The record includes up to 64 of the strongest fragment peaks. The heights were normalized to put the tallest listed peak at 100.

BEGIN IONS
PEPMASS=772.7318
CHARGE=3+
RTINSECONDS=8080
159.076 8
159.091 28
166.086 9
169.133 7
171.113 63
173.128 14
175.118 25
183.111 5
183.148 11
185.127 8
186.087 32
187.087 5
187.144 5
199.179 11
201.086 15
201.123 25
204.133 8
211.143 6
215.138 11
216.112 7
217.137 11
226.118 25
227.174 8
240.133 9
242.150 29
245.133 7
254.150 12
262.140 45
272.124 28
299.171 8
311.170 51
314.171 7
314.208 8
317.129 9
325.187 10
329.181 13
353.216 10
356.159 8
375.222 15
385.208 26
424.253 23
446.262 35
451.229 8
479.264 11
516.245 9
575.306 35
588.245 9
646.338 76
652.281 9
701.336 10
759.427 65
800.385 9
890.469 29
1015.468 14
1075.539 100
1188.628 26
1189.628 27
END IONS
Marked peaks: 159.08 -> internal-AS | 171.11 -> b(2) | 173.13 -> internal-SI-28 | 183.11 -> internal-SI-18 | 185.13 -> internal-IA | 186.09 -> internal-GQ | 199.18 -> internal-LI-28 | 201.09 -> internal-AE | 201.12 -> internal-SI | 217.14 -> internal-MI-28 | 227.17 -> internal-LI | 242.15 -> b(3) | 245.13 -> internal-MI | 262.14 -> y(2) | 272.12 -> internal-AEA | 299.17 -> internal-IGQ | 311.17 -> b(4)-18 | 314.17 -> internal-IAE | 317.13 -> internal-GQM | 329.18 -> b(4) | 375.22 -> y(3) | 385.21 -> internal-IAEA | 424.25 -> b(5)-18 | 446.26 -> y(4) | 575.31 -> y(5) | 646.34 -> y(6) | 759.43 -> y(7) | 890.47 -> y(8) | 1015.47 -> b(11) | 1075.54 -> y(10) | 1188.63 -> y(11) | 1189.63 -> y(11) isotope
Candidate peptides: {"AVASISAGNDELIGQMIAEAIDK": "99%"}
Calculated monoisotopic mass: 2315.1679 Da
Mass error: +2.5 ppm
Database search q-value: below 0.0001
Precursor neutral mass: 2315.174 Da
Residues whose order the peaks leave open: A1-V2, I5-E11, G14-Q15, D22-K23

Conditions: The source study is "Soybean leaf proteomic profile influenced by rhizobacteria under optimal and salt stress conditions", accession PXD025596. Sample: Glycine max. Digestion of the proteins employed trypsin. MS instrument: Q Exactive HF.